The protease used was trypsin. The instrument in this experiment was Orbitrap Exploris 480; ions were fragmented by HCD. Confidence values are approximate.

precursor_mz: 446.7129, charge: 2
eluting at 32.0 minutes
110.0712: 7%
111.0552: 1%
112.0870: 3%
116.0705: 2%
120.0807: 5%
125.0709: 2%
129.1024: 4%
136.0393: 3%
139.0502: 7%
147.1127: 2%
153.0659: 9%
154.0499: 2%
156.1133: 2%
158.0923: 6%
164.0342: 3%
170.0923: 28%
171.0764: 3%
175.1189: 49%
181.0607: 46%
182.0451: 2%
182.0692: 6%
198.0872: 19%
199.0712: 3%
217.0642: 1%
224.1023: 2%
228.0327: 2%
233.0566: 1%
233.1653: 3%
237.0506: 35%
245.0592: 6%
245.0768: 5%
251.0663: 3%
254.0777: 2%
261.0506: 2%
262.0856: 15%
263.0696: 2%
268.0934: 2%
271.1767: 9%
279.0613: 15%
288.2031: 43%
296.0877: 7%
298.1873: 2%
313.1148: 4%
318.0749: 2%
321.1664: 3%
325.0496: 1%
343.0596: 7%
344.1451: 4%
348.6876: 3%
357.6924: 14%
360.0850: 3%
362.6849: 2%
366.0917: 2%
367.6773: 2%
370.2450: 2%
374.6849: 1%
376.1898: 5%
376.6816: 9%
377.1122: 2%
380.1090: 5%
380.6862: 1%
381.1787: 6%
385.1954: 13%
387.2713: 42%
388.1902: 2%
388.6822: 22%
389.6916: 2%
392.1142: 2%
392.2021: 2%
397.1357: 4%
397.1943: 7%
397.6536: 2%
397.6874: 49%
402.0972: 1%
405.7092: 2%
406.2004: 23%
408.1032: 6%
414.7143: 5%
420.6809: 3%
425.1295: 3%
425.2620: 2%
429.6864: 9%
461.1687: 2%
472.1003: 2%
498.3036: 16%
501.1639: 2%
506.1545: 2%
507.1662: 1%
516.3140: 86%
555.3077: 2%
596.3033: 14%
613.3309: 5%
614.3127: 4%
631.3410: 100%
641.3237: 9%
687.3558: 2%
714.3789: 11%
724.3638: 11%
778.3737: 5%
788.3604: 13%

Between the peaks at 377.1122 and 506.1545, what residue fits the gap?
Observed 129.0423, residue mass 129.0426, matched to glutamate (E).

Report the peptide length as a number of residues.
Peptide length = 7 residues.

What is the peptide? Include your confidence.
  NM(ox)DEVLR: near certain

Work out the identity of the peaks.
imm R-NH3 112.0870
y1-NH3 158.0923
y1 175.1189
b2-CH4SO 198.0872
b2-NH3 245.0592
internal DE 245.0768
b2 262.0856
internal M(ox)D 263.0696
y2-NH3 271.1767
y2 288.2031
b3-CH4SO 313.1148
internal DEV 344.1451
y6-CH4SO²⁺ 357.6924
b3-NH3 360.0850
y3-NH3 370.2450
b3 377.1122
y6-H2O²⁺ 380.6862
y6-NH3²⁺ 381.1787
y3 387.2713
y6²⁺ 389.6916
internal M(ox)DE 392.1142
parent-CH4SO²⁺ 414.7143
y4-H2O 498.3036
b4 506.1545
y4 516.3140
y5-H2O 613.3309
y5-NH3 614.3127
y5 631.3410
y6-CH4SO 714.3789
y6 778.3737

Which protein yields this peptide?
thioredoxin-dependent peroxiredoxin (HID58_018435, A0ABQ8D9V1, Brassica napus), residues 148 to 154; the same sequence is also encoded elsewhere (other genes: 9).

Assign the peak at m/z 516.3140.
m/z 516.3140 is y4: the last 4 residues (EVLR), charge 1+.